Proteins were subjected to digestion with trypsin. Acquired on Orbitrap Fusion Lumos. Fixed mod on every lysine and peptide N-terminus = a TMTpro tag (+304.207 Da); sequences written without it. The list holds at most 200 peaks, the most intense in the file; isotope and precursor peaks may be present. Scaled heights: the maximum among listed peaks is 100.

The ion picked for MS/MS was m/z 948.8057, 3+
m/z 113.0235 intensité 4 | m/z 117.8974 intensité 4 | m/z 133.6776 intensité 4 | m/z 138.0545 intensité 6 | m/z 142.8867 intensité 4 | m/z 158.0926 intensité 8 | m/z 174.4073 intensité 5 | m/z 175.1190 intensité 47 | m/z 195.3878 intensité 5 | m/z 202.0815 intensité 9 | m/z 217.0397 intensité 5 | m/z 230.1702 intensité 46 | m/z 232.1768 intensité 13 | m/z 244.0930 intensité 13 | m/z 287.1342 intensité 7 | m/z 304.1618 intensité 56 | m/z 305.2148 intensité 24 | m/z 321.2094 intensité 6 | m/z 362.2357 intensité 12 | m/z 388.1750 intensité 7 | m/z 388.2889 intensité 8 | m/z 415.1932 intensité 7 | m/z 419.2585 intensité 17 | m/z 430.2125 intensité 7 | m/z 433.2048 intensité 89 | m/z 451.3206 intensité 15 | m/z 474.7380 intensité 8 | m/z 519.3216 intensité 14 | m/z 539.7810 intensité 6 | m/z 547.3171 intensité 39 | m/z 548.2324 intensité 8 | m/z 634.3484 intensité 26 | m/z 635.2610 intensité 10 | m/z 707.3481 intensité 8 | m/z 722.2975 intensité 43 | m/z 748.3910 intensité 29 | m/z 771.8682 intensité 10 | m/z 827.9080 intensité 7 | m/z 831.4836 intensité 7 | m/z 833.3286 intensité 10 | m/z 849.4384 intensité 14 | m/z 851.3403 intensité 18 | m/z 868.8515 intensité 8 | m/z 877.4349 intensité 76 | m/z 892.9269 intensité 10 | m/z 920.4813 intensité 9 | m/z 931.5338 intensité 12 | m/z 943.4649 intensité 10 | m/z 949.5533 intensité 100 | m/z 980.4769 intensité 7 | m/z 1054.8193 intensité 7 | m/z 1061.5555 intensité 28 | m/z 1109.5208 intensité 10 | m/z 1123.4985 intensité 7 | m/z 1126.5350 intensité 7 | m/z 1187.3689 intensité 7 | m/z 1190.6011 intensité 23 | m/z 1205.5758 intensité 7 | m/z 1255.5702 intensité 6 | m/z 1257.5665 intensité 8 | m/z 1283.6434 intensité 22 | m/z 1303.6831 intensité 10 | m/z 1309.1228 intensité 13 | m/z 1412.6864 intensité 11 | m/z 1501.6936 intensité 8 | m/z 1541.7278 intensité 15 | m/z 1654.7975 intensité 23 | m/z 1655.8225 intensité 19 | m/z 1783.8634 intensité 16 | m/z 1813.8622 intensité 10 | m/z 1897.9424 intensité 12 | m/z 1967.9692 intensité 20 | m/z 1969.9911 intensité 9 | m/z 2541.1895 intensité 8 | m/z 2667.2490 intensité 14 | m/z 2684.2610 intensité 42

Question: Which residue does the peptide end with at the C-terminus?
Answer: Arginine, written R.

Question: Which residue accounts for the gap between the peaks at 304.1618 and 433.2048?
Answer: The step is 129.0430; glutamate (E) has residue mass 129.0426 and matches it.

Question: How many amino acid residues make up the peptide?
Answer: Number of residues: 20.

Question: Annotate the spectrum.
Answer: 158.0926 -> y1-NH3, 175.1190 -> y1, 202.0815 -> int. SN, 244.0930 -> int. NE, 287.1342 -> y2-NH3, 304.1618 -> y2, 305.2148 -> whole tag, 362.2357 -> b1, 415.1932 -> y3-H2O, 419.2585 -> b2, 433.2048 -> y3, 519.3216 -> a3, 547.3171 -> b3, 548.2324 -> y4, 634.3484 -> b4, 635.2610 -> y5, 722.2975 -> y6, 748.3910 -> b5, 827.9080 -> y11++, 833.3286 -> y7-H2O, 849.4384 -> a6, 851.3403 -> y7, 877.4349 -> b6, 1061.5555 -> b8, 1190.6011 -> b9, 1283.6434 -> y8, 1303.6831 -> b10, 1412.6864 -> y9, 1541.7278 -> y10, 1654.7975 -> y11, 1783.8634 -> y12, 1967.9692 -> y14

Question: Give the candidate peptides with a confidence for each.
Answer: GGQSNEALELEEKESSDEER
Conf.: high, 99%

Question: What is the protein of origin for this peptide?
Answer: Small integral membrane protein 24 (Smim24, Q0VG18), residues 95 to 114.

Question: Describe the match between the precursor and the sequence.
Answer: Taking 948.8045 as the calculated m/z, the error equals +1.2 ppm.

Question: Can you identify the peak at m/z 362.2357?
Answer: The signal at m/z 362.2357 corresponds to b1, namely the first residue (G), charge 1+.